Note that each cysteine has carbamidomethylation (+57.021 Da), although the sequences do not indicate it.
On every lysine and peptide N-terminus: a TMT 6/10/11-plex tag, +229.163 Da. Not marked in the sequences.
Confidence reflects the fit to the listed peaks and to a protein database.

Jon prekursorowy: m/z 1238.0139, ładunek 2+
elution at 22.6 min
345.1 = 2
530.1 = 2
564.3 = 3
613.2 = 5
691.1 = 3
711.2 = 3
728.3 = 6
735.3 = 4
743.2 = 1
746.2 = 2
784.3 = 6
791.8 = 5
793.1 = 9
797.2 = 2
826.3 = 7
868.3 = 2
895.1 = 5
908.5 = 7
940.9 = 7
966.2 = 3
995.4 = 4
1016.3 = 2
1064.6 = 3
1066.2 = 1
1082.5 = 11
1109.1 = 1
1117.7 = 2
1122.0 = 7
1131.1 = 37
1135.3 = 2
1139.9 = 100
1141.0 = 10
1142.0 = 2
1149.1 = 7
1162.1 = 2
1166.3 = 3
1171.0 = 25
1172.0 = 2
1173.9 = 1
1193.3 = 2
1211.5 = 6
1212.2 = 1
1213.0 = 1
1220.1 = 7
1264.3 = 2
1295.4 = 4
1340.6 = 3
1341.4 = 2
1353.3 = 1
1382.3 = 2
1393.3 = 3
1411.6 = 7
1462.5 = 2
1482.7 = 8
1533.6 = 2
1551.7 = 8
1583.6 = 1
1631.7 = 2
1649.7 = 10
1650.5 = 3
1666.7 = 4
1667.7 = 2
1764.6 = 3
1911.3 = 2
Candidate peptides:
  DGQT[+79.9663]DS[+79.9663]AAEESSSQETSK [0.99]
PTMs: phosphorylation on T4 and phosphorylation on S6; Formula: C86[13C]8H155N23[15N]2O48P2; Precursor mass error: -0.3 ppm; Matched intensity: 31%; Cleavages seen: 11 of 17; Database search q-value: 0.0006; Species: Homo sapiens; Precursor neutral mass: 2474.013 Da
Assignments: 345.1 [b1] | 564.3 [y3] | 613.2 [b4-H3PO4] | 711.2 [b4] | 728.3 [b5-H3PO4] | 826.3 [b5] | 908.5 [y6] | 966.2 [b7-H3PO4] | 995.4 [y7] | 1064.6 [y8-H2O] | 1082.5 [y8] | 1135.3 [b8] | 1166.3 [b9-H3PO4] | 1211.5 [y9] | 1264.3 [b9] | 1295.4 [b10-H3PO4] | 1340.6 [y10] | 1341.4 [y10 iso1] | 1393.3 [b10] | 1411.6 [y11] | 1462.5 [b11-H2O] | 1482.7 [y12] | 1551.7 [y13-H3PO4] | 1631.7 [y13-H2O] | 1649.7 [y13] | 1666.7 [y14-H3PO4] | 1667.7 [y14-H3PO4 iso1]

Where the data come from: The sample was obtained from Homo sapiens. Experimental condition: strain: HEK293T; material: cells; extract: phosphopeptide enrichment (Fe-NTA); fraction: 1. Protein cleavage by trypsin. Instrument: Orbitrap Fusion Lumos; fragmentation: CID. Fragments were measured at unit resolution, so match them within 0.5 m/z.